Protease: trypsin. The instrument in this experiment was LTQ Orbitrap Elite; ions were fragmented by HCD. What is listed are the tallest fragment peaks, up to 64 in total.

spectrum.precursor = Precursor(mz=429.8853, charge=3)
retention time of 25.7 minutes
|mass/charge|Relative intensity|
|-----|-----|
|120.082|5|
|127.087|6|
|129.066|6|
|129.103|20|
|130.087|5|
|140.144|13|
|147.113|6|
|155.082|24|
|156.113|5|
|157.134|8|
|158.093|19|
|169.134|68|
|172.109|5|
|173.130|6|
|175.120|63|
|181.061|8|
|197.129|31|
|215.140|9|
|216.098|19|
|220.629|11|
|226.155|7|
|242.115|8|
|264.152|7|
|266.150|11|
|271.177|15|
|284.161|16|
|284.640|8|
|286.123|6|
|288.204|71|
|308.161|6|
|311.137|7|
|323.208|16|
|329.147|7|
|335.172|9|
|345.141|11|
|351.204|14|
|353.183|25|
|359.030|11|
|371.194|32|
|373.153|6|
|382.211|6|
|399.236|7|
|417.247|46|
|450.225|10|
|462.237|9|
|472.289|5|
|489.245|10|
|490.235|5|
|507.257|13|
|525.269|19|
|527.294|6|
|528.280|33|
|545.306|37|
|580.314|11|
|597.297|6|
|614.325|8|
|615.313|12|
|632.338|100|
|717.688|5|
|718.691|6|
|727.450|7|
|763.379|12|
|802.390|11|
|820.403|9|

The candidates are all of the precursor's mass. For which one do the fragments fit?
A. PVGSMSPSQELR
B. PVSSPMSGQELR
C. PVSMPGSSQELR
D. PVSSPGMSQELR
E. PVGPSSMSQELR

The answer is D.

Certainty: 99%
Assignments:
175.120,y1
288.204,y2
417.247,y3
545.306,y4
632.338,y5
763.379,y6
820.403,y7
197.129,b2
284.161,b3
371.194,b4
525.269,b6
158.093,y1-NH3
271.177,y2-NH3
399.236,y3-H2O
527.294,y4-H2O
528.280,y4-NH3
264.152,y4-H2O++
614.325,y5-H2O
615.313,y5-NH3
308.161,y5-NH3++
802.390,y7-H2O
450.225,y8-H2O++
266.150,b3-H2O
353.183,b4-H2O
507.257,b6-H2O
169.134,a2
127.087,int(PG-CO)
155.082,int(PG)
216.098,int(SQ)
242.115,int(SPG)
286.123,int(PGM)
329.147,int(SSPG)
345.141,int(SQE)
373.153,int(SPGM)